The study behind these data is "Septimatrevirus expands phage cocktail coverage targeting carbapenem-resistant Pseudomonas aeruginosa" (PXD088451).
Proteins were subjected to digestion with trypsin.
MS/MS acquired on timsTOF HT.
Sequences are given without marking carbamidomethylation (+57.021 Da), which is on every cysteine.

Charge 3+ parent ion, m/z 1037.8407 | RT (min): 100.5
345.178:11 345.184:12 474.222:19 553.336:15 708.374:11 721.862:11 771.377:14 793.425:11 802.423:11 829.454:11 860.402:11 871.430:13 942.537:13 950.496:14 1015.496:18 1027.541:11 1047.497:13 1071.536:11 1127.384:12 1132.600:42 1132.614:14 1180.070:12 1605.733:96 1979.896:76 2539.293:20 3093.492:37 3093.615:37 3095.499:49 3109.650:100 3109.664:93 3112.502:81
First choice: LPQITFDGFLPYNPGGM(+15.99)QFTYGTEFVR
ID confidence: 60%
Alternative assignments: something else (prob. 40%)
Observed mass: 3110.500 Da
Fragment assignments:
y6: 708.374
y7: 871.430
y14: 1605.733
y15^2: 860.402
y17: 1979.896
b5: 553.336
b10: 1132.600